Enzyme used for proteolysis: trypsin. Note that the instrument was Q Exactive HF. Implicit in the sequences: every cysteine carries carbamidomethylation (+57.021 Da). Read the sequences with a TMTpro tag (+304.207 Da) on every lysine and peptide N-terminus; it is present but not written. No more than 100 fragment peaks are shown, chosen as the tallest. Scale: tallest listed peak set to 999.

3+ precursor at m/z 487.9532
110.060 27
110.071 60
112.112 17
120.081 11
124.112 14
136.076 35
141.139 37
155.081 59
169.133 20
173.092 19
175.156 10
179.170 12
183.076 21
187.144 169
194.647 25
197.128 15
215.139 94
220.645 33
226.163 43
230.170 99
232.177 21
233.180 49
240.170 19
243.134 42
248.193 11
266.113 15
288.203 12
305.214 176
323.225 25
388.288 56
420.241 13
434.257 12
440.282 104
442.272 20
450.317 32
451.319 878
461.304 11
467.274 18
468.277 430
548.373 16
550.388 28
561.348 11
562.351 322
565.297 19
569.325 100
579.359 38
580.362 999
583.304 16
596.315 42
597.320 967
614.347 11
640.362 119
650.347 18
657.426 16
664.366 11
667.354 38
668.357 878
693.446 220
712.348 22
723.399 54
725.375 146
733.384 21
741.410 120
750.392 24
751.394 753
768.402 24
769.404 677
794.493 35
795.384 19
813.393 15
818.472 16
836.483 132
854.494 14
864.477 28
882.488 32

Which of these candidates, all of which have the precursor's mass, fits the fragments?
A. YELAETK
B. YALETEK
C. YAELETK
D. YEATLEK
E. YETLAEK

The answer is YEATLEK, option D.

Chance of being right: 0.99
Identified fragments: {"imm(Y)": 136.076, "int(AT-H2O)": 155.081, "int(AT)": 173.092, "int(TL-CO)": 187.144, "int(TL-H2O)": 197.128, "int(TL)": 215.139, "y1^2": 226.163, "int(LE)": 243.134, "intact tag": 305.214, "a1": 440.282, "y1": 451.319, "b1": 468.277, "y2-H2O": 562.351, "a2": 569.325, "y2": 580.362, "b2": 597.320, "a3": 640.362, "b3-H2O": 650.347, "b3": 668.357, "y3": 693.446, "a4": 741.410, "b4-H2O": 751.394, "b4": 769.404, "y4": 794.493, "a5": 854.494, "b5-H2O": 864.477, "b5": 882.488}